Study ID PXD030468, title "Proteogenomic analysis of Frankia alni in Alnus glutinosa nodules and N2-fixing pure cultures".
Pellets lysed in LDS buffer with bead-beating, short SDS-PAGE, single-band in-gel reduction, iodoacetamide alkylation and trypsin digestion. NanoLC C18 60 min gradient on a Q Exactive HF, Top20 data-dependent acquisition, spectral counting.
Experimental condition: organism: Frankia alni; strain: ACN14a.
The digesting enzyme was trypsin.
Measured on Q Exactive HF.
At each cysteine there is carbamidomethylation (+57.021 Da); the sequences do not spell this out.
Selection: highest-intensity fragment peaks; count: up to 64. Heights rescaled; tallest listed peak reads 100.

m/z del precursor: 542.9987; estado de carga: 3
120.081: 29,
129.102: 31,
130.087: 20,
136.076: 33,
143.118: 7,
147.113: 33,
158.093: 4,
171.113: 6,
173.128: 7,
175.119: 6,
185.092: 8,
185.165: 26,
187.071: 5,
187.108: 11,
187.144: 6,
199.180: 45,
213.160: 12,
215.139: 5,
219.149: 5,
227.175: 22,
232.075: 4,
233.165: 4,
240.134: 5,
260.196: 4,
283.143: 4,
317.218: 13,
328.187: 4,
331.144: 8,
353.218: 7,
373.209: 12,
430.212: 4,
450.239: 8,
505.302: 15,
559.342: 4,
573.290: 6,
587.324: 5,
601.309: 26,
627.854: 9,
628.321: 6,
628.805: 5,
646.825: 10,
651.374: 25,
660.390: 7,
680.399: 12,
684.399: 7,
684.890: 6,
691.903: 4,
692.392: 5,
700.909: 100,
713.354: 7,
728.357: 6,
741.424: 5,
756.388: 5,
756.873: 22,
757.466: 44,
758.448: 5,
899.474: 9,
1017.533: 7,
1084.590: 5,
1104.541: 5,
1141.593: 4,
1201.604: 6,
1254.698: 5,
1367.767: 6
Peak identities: 700.909: y12^2+, 199.180: a2, 147.113: y1, 129.102: y1-H2O, 185.165: internal-LV-CO, 651.374: y11^2+, 227.175: b2, 130.087: y1-NH3, 505.302: y13^3+, 317.218: y3, 213.160: internal-LV, 684.399: b12^2+, 143.118: internal-GI-CO, 660.390: y6, 1017.533: y9, 187.144: internal-LT-CO, 171.113: internal-GI, 1367.767: b12, 587.324: y10^2+, 215.139: internal-LT, 692.392: y12-NH3^2+, 187.071: internal-EG, 260.196: y2, 691.903: y12-H2O^2+, 559.342: y5
Matches:
#1 ILVKRDELTLEGIK (confidence 99%)
Modifications: none
Chemical formula: C73H131N19O22
Theoretical neutral mass: 1625.9716 Da
Share of listed intensity explained: 53%
Bonds covered: 10 of 13
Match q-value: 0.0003
Order taken from the database: D6-L8, L10-E11